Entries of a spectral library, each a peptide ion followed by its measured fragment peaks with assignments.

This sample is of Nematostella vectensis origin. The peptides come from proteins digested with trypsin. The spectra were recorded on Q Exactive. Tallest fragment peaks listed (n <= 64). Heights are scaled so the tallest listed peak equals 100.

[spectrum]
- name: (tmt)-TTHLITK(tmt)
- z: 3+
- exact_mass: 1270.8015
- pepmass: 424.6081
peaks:
110.071	59 immonium H;
111.055	8;
111.073	2 immonium H 13C;
120.080	1;
136.075	1;
175.118	3;
176.159	6;
188.159	3;
199.180	8 int. LI-CO;
219.146	2;
227.174	1 int. LI;
230.169	28 whole tag;
240.149	2;
248.180	3;
251.149	1 int. HL;
270.666	1;
284.663	1;
287.190	2 y(3)-NH3++;
303.221	2 a(1);
320.193	2;
331.216	8 b(1);
343.252	1;
348.243	2;
367.227	2;
376.274	25 y(1);
384.251	2;
386.259	1;
388.238	7;
392.764	6;
404.269	4 a(2);
414.253	8 b(2)-H2O;
431.282	3;
432.264	36 b(2);
433.295	3;
459.311	2 y(2)-H2O;
476.319	2;
477.322	72 y(2);
481.307	2;
487.306	2;
497.302	8;
507.320	1;
523.318	3;
525.296	15;
541.327	74 a(3);
546.379	1;
551.312	8 b(3)-H2O;
568.320	1;
569.322	100 b(3);
572.394	2 y(3)-H2O;
590.405	37 y(3);
619.374	1;
654.411	5 a(4);
682.406	12 b(4);
689.471	4;
690.409	3;
690.467	13;
691.409	6;
703.488	7 y(4);
847.596	49
Conf.: 99%

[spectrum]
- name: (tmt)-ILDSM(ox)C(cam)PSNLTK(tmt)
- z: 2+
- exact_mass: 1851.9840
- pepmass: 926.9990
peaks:
101.071	3;
110.071	5;
133.043	2 immonium C(cam);
138.054	3;
140.047	10;
158.135	5;
168.065	4;
175.118	6;
176.159	9;
188.159	6;
204.086	2;
229.165	3;
230.169	74 whole tag;
248.179	7;
266.078	3;
284.088	3;
287.190	3;
315.258	15 a(1);
325.115	3;
343.253	20 b(1);
376.274	22 y(1);
400.274	4;
428.341	2 a(2);
456.336	5 b(2);
460.759	3;
473.327	7;
477.322	7 y(2);
496.279	7;
546.377	4;
571.363	23 b(3);
590.403	4 y(3);
644.387	4;
658.394	3 b(4);
672.387	11;
698.914	3;
755.452	5;
826.456	4;
836.984	4;
852.970	6;
873.470	4;
888.532	14 y(6);
894.990	5;
901.457	5 b(6)-CH4SO;
911.545	5;
915.542	17;
919.038	6;
919.980	3;
939.537	5;
949.505	2;
1078.641	5;
1106.579	3;
1182.697	9;
1200.579	4;
1218.622	4;
1334.647	4;
1446.738	3 y(11)-CH4SO;
1447.751	7;
1560.820	3;
1631.861	8;
1632.860	17;
1696.901	7;
1771.974	6;
1773.918	20;
1789.988	100
Conf.: 99%

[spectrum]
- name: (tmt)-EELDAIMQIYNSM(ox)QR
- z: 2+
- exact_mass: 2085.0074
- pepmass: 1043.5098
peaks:
101.071	2 immonium Q;
104.053	2 immonium M;
110.071	3;
112.087	2 immonium R-NH3;
120.081	3;
136.075	3 immonium Y;
140.047	5;
158.092	2 y(1)-NH3;
168.065	2;
175.118	11 y(1);
176.159	5;
188.159	4;
230.169	28 whole tag;
248.180	2;
260.105	2;
286.150	3 y(2)-NH3;
303.176	4 y(2);
307.104	2;
315.258	2;
331.216	6 a(1);
343.253	3;
359.211	11 b(1);
376.274	7;
430.202	1;
455.198	2;
460.223	2;
460.260	4 a(2);
471.312	2;
473.326	2;
488.254	13 b(2);
489.358	3;
573.341	2 a(3);
587.287	2 y(5)-CH4SO;
601.337	4 b(3);
716.364	23 b(4);
750.349	3 y(6)-CH4SO;
787.400	15 b(5);
863.433	2 y(7)-CH4SO;
872.494	2 a(6);
900.484	12 b(6);
947.486	2;
968.979	2;
969.483	7;
991.495	2 y(8)-CH4SO;
1011.508	15 precursor-CH4SO++;
1012.009	100;
1012.534	10;
1031.525	5 b(7);
1036.498	3;
1122.533	5 y(9)-CH4SO;
1159.583	6 b(8);
1235.617	3 y(10)-CH4SO;
1272.669	4 b(9);
1306.652	9 y(11)-CH4SO;
1421.680	3 y(12)-CH4SO;
1534.759	2 y(13)-CH4SO;
1664.809	3;
1793.848	2;
1847.863	2;
1863.880	2;
1864.884	8;
1866.915	2;
1965.976	2;
2004.999	7
Conf.: 99%